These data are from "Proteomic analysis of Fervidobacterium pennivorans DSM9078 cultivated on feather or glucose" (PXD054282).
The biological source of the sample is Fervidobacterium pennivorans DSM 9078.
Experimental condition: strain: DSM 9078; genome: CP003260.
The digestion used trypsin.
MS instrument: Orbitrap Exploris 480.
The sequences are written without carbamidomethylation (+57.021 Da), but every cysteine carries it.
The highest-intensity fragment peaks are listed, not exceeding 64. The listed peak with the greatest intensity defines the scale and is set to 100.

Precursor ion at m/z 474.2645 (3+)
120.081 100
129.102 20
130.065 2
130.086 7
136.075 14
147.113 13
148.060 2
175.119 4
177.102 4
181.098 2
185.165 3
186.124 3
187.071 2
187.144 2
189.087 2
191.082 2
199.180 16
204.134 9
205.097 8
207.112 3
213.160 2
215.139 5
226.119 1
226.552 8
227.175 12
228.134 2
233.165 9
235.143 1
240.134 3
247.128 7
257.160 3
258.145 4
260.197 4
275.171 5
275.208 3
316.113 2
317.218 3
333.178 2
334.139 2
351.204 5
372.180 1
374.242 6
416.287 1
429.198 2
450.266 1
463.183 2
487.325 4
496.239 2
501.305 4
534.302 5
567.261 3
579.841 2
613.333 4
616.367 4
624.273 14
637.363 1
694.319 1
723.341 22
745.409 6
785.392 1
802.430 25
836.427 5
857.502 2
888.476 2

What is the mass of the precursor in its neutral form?
Subtract 1.00728 from the m/z and multiply the result by 3: 1419.772 Da.

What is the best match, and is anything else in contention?
1. FSGKLDQTQVIGK	99%

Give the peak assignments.
120.081 -> Imm-F, 129.102 -> y1-H2O+, 130.086 -> y1-NH3+, 147.113 -> y1+, 186.124 -> y2-H2O+, 204.134 -> y2+, 207.112 -> a2+, 317.218 -> y3+, 416.287 -> y4+, 637.363 -> y12++, 888.476 -> y8+
Another precursor seems to contribute: FGEEIVQK/2 at m/z 475.25, with 205.097 -> b2+, 275.171 -> y2+, 334.139 -> b3+, 374.242 -> y3+, 463.183 -> b4+, 487.325 -> y4+, 616.367 -> y5+, 745.409 -> y6+, 802.430 -> y7+